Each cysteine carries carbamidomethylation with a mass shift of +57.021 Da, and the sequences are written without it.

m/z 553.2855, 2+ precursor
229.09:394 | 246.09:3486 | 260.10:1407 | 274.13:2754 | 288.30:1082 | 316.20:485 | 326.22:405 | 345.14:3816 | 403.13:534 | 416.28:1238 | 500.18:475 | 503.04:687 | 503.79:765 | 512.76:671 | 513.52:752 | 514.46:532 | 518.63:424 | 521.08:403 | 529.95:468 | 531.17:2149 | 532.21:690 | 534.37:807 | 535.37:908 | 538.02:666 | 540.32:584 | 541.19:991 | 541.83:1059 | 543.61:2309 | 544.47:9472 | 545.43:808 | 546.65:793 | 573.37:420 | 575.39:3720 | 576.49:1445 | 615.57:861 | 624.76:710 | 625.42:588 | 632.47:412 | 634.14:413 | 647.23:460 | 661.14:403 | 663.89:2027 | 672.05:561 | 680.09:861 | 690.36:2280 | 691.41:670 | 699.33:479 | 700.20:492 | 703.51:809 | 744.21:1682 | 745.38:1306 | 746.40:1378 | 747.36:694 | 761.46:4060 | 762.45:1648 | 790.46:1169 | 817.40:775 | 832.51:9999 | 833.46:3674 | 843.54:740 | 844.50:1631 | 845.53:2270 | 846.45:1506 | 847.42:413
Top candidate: CLAADPAFLK, high, 99%
PTMs: only the fixed ones | Formula: C50H80N12O14S | Monoisotopic mass: 1104.5638 Da | Precursor mass error: -6.6 ppm | Explained intensity: 58% | Backbone bonds with an ion: 6 of 9 | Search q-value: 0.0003 | Observed mass: 1104.556 Da | Stretches of unproven order: C1-L2, P6-A7, L9-K10
Assignments:
mz,ion
246.09,a2+
260.10,y2+
274.13,b2+
288.30,y5++
345.14,b3+
416.28,b4+
531.17,b5+
532.21,b5+ iso1
544.47,precursor-H2O++
575.39,y5+
576.49,y5+ iso1
690.36,y6+
691.41,y6+ iso1
699.33,b7+
761.46,y7+
762.45,y7+ iso1
832.51,y8+
833.46,y8+ iso1

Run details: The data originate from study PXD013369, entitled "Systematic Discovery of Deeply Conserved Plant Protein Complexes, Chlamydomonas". The sample was taken from Chlamydomonas reinhardtii. Experimental condition: run type: fraction series; strain: UTEX 2337 (cell wall-less); material: whole cells; extract: nuclear extract (CelLytic PN kit); method: size exclusion fractionation (BioSep-SEC-s4000), Orbitrap Fusion; fraction: 34. Digestion: trypsin. The fragment scans are low resolution (about ±0.5 m/z).